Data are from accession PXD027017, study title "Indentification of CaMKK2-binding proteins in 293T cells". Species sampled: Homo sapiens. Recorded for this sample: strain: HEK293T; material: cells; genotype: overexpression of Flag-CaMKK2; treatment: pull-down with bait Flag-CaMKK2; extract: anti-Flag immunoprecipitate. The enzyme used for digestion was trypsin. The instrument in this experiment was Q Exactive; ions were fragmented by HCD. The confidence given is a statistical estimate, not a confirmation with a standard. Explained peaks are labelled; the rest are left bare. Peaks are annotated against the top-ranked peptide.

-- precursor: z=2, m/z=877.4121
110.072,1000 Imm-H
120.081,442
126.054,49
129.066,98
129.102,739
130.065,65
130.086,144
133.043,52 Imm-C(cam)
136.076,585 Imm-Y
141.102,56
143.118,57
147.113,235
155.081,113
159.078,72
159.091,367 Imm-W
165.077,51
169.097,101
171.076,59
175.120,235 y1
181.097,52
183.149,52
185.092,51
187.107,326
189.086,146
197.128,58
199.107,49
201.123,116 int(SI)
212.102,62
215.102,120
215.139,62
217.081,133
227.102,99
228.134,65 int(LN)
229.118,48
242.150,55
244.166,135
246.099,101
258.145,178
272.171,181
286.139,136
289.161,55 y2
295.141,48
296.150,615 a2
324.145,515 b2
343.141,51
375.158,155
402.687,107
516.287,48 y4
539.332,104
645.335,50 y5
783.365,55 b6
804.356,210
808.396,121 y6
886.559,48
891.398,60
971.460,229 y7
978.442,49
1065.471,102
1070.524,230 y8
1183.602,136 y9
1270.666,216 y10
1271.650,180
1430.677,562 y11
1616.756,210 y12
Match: HWC[+57.0215]SIVYYELNNR
How sure: high
PTMs: carbamidomethylation on C3; Elemental formula: C79H112N22O22S; Calculated mass: 1752.8042 Da; Precursor error: +3.1 ppm; Intensity explained: 50%; Backbone bonds with an ion: 11 of 12; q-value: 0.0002; Neutral mass: 1752.810 Da; Order taken from the database: L10-N11